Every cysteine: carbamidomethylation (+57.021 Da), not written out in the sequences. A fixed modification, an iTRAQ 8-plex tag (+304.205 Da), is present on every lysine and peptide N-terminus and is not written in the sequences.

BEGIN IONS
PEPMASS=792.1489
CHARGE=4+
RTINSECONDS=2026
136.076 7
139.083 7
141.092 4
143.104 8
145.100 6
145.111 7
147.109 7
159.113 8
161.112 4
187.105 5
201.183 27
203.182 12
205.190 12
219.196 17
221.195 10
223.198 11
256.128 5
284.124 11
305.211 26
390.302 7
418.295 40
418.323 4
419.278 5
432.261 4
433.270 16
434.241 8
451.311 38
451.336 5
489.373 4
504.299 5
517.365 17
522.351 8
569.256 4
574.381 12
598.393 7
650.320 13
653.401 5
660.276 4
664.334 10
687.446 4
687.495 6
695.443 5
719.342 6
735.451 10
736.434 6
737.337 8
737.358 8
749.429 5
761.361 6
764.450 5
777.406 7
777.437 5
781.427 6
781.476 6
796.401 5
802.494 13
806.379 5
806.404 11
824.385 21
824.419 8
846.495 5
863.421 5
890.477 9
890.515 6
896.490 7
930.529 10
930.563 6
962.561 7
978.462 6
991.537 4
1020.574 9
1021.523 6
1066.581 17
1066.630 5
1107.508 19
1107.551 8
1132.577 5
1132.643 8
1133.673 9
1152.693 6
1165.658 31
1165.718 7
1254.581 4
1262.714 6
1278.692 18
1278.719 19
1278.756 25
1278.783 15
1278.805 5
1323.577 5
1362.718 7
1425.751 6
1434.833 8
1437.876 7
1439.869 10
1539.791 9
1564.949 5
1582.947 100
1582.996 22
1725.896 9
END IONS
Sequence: ESESSPGEFSVSVNYGDQVQHFK (confidence 99%)
Formula: C125[13C]14H209N35[15N]2O47
Calculated mass: 3164.5512 Da
Intensity explained: 21%
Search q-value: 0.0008
Protein match: GRB2 related adaptor protein (GRAP, A0ABI7XZ08)
Position in protein: 87-109
Species: Felis catus
Neutral mass: 3164.566 Da
Peak identities:
- 136.076: Y immonium
- 305.211: whole tag
- 432.261: y4++
- 451.311: y1
- 598.393: y2
- 650.320: b3
- 719.342: b4-H2O
- 735.451: y3
- 737.358: b4
- 796.401: a5
- 806.379: b5-H2O
- 824.385: b5
- 962.561: y5
- 978.462: b7
- 1021.523: y15-NH3++
- 1107.508: b8
- 1254.581: b9
- 1323.577: b10-H2O
- 1425.751: y9
- 1539.791: y10
- 1725.896: y12

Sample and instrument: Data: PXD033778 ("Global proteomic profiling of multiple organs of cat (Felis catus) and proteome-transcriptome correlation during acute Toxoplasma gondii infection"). organism=Felis catus. Recorded for this sample: time: 7 days post-infection. Proteins were digested with trypsin. The mass spectrometer used for acquisition was TripleTOF 5600.